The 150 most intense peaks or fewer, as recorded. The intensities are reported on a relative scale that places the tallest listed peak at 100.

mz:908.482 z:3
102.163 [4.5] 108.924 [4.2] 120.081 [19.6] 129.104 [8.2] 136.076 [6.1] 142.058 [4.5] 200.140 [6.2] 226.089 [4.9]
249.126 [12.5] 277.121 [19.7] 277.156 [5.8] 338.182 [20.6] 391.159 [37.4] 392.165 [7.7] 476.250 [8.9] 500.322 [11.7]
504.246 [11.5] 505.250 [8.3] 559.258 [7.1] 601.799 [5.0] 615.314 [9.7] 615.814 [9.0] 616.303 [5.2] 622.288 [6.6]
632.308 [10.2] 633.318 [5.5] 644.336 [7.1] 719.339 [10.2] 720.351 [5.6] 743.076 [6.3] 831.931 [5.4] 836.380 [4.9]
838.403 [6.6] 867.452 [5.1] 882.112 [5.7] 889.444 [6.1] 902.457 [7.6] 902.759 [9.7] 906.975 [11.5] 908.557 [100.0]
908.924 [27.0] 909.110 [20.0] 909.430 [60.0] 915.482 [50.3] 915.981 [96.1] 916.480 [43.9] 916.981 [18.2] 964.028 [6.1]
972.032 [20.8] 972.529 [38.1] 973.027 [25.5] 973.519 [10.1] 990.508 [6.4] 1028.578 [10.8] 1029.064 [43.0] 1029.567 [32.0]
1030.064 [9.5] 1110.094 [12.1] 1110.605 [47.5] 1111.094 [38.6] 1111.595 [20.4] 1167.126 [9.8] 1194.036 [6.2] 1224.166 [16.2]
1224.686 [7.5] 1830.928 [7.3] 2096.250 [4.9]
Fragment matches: y5 at 632.308, y6 +S at 719.339, y8 +AV at 889.444, y9 +T at 990.508, y17^2 at 915.482, y18^2 +L at 972.032, y19^2 +L at 1028.578, y20^2 +Y at 1110.094, b2 +FE at 277.121, b3 +N at 391.159, b4 +L at 504.246, y1-H2O at 129.104, b8-H2O at 972.529, a2 at 249.126, a4 at 476.250, prec-NH3^3 at 902.457, imm(F) at 120.081, imm(Y) at 136.076, b3 iso1 at 392.165, b4 iso1 at 505.250, y17^2 iso1 at 915.981, y17^2 iso2 at 916.480, y17^2 iso3 at 916.981, y20^2 iso1 at 1110.605
Ranking:
1. FENLYLLPAAQTKDKTAVSPEQMK isolated at M+1: 85%
Calculated monoisotopic mass: 2721.4048 Da
Matched intensity: 45%
Bond coverage: 10 of 23
Protein's organism: Acididesulfobacillus acetoxydans
Precursor neutral mass: 2722.424 Da (M+1 peak)

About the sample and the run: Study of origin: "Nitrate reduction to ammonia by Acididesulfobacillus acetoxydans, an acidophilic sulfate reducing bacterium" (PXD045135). Taxonomy: Acididesulfobacillus acetoxydans. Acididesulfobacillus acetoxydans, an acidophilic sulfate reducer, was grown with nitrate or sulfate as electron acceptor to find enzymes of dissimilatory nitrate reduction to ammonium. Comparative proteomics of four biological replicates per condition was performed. Sample details: strain: DSM 29876; material: cells; medium: anoxic basal medium with glycerol and yeast extract; time: mid-exponential phase; treatment: nitrate as electron acceptor (20 mM nitrate). The protein sample was treated with trypsin for digestion. Instrument: Orbitrap Exploris 480; fragmentation: HCD.